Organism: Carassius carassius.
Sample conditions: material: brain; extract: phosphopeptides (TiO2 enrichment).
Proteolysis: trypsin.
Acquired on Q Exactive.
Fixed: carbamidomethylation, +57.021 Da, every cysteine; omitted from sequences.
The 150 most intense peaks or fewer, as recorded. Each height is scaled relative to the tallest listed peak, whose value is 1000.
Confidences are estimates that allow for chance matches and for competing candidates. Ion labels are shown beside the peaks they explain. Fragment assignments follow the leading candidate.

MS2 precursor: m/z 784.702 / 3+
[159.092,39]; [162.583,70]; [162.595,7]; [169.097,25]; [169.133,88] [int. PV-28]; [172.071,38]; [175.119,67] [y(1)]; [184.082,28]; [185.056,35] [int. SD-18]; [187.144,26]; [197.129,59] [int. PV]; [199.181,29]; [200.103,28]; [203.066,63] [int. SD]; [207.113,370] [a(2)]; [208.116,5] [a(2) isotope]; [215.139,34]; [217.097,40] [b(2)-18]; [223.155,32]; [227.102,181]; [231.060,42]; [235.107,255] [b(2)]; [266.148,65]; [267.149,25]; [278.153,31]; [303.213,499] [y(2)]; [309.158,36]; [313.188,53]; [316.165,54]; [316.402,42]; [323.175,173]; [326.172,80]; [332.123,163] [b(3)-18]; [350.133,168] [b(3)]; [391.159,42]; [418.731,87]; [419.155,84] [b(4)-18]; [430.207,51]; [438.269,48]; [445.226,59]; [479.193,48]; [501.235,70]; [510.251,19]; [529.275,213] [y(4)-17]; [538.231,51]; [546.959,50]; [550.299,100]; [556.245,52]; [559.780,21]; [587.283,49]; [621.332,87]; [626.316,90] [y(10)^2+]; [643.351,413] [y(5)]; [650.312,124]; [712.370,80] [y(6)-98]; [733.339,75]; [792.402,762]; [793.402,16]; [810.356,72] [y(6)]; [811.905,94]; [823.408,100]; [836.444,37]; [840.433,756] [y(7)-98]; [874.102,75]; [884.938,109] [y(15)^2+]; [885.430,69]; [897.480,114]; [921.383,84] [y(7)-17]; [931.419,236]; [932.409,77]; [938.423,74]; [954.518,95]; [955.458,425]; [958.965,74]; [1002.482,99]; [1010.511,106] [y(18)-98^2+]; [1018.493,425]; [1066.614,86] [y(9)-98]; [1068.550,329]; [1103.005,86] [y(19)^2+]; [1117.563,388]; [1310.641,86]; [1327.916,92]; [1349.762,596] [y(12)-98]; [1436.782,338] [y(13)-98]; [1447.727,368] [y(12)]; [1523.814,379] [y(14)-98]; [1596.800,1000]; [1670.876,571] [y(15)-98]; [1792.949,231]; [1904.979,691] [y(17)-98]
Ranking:
* FSDSFFSSPVSLIQS[Phospho]PQDKR: 0.99
Mods: phosphorylation on S15
Elemental formula: C102H155N26O36P
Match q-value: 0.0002
Precursor neutral mass: 2351.084 Da
Residues whose order the peaks leave open: S4-F5, F6-S8, P9-V10, S11-Q14, P16-D18